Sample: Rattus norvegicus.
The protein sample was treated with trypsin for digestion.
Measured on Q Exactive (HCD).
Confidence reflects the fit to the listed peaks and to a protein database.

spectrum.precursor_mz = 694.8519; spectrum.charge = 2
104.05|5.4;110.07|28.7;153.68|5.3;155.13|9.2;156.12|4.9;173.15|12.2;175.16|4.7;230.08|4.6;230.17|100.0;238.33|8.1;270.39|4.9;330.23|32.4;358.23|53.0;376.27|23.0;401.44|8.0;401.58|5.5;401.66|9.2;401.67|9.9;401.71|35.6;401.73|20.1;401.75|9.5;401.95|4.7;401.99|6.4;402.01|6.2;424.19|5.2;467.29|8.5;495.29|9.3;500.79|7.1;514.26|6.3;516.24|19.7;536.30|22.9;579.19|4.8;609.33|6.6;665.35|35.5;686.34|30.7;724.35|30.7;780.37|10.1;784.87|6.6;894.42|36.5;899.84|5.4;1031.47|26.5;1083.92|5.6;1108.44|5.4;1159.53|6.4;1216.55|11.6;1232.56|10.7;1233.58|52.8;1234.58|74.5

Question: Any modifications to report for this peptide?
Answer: Yes; a TMT 6/10/11-plex tag on the N-terminus, carbamidomethylation on C6 and a TMT 6/10/11-plex tag on K7.

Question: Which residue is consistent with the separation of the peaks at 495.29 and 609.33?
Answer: The interval measures 114.04 and matches asparagine (N), residue mass 114.04.

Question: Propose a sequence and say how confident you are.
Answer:
* [TMT6plex]-QHNDEC[Carbamidomethyl]K[TMT6plex] [near certain, 99%]

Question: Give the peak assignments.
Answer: 376.27 y_1 | 536.30 y_2 | 665.35 y_3 | 780.37 y_4 | 894.42 y_5 | 1031.47 y_6 | 516.24 y_6++ | 358.23 b_1 | 495.29 b_2 | 609.33 b_3 | 724.35 b_4 | 330.23 a_1 | 467.29 a_2 | 686.34 precursor-NH3++ | 230.08 internal ND | 110.07 imm(H) | 230.17 cleaved tag

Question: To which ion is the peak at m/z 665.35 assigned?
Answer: The signal at m/z 665.35 is annotated y_3: the last 3 residues (ECK), charge 1+.

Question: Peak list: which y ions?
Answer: y1, y2, y3, y4, y5 and y6.